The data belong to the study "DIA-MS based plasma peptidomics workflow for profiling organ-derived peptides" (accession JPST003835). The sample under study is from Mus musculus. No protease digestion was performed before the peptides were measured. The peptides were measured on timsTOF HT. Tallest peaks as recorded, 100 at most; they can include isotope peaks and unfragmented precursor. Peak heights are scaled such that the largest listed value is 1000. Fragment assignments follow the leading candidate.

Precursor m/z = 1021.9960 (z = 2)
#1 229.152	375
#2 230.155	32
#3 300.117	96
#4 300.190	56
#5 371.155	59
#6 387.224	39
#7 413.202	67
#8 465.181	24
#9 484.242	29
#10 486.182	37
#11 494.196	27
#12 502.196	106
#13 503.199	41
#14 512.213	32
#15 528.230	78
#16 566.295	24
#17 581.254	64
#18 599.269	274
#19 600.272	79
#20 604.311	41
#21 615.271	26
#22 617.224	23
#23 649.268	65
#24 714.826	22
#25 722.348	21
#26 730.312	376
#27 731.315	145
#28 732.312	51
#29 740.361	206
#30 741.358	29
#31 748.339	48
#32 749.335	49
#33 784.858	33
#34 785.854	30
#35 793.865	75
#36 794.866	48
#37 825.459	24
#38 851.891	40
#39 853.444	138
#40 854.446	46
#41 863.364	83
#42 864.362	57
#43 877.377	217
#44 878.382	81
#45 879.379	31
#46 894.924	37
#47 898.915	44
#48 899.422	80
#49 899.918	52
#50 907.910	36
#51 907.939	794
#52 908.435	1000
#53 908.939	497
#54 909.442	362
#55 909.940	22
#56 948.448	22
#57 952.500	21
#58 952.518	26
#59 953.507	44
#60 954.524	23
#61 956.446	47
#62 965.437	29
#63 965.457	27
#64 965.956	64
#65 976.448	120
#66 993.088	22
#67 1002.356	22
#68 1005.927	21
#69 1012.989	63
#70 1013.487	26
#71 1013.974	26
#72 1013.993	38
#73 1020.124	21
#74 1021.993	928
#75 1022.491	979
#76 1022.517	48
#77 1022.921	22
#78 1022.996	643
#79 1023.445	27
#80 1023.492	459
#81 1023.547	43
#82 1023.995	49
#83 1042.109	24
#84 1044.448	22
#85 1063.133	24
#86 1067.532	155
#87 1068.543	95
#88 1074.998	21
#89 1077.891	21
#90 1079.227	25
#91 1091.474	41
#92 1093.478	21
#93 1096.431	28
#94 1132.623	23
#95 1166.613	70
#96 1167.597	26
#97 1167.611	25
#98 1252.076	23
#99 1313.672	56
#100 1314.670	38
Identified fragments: {"229.152": "y2+", "300.190": "y3+", "387.224": "y4+", "740.361": "y7+", "853.444": "y8+", "952.518": "y9+", "1067.532": "y10+", "1166.613": "y11+", "1313.672": "y12+", "907.939": "y17++", "965.457": "y18++", "413.202": "b4+", "528.230": "b5+", "599.269": "b6+", "730.312": "b7+", "877.377": "b8+", "976.448": "b9+", "1091.474": "b10+", "907.910": "b17++", "956.446": "b18++", "484.242": "y5-H2O+", "722.348": "y7-H2O+", "581.254": "b6-H2O+", "898.915": "b17-H2O++", "948.448": "a9+", "1012.989": "precursor-H2O++", "1021.993": "precursor++", "371.155": "int(PSDA)", "465.181": "int(DAMF)", "502.196": "int(PSDAM)", "649.268": "int(PSDAMF)", "230.155": "y2+ iso1", "503.199": "int(PSDAM) iso1", "600.272": "b6+ iso1", "731.315": "b7+ iso1", "732.312": "b7+ iso2", "741.358": "y7+ iso1", "854.446": "y8+ iso1", "878.382": "b8+ iso1", "879.379": "b8+ iso2", "899.422": "b17-H2O++ iso1", "899.918": "b17-H2O++ iso2", "908.435": "y17++ iso1", "908.939": "y17++ iso2", "909.442": "y17++ iso3", "1013.487": "precursor-H2O++ iso1", "1013.993": "precursor-H2O++ iso2", "1022.491": "precursor++ iso1", "1022.996": "precursor++ iso2", "1023.492": "precursor++ iso3", "1068.543": "y10+ iso1", "1167.611": "y11+ iso1", "1314.670": "y12+ iso1"}
Putative IDs:
1. LDPSDAMFVDVIHTDSAPI [0.99]
Formula: C90H139N21O31S | Matched intensity: 85% | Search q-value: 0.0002 | Organism: Mus musculus | Observed mass: 2041.977 Da | Residues whose order the peaks leave open: P3-S4, H13-D15